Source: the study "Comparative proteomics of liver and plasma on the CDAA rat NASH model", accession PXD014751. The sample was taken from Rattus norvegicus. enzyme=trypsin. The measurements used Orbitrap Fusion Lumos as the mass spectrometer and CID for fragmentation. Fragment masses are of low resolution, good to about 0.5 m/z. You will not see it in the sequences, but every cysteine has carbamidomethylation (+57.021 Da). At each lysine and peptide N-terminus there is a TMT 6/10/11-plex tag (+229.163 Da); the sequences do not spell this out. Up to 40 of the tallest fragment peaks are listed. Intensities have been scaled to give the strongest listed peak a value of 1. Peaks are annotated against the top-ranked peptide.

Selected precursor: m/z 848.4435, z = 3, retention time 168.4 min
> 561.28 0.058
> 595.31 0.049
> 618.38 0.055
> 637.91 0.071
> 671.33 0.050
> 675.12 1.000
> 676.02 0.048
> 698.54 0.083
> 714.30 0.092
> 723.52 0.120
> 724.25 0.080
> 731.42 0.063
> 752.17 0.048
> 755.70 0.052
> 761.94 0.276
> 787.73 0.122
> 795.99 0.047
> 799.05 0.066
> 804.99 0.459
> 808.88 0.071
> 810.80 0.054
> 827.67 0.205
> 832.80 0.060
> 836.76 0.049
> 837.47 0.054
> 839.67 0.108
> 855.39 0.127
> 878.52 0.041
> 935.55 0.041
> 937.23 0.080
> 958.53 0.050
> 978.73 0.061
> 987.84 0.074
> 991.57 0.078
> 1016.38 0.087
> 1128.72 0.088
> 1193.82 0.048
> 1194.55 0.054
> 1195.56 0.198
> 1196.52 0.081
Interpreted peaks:
y6 671.33
y8 855.39
y12 1195.56
b3 561.28
b4 618.38
b5 731.42
b6 878.52
b7 991.57
b8^2 675.12
b10^2 752.17
b11^2 787.73
b14^2 937.23
b16^2 1016.38
b18^3 761.94
b19^3 804.99
y8-18 837.47
b9^2 or b17^3 723.52
y12 M+1 1196.52
Proposed peptide: AMEGIFIKPGADPSTGHDEL - 99%
Chemical formula: C107[13C]8H181N25[15N]2O35S
Theoretical neutral mass: 2542.3143 Da
Backbone bonds with an ion: 13 of 19
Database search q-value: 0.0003
From protein: Stromal cell-derived factor 2-like 1 (Sdf2l1, D4A9Y0)
Taxon: Rattus norvegicus
Precursor neutral mass: 2542.309 Da
Order taken from the database: A1-E3, P9-G10, P13-S14, T15-G16, H17-D18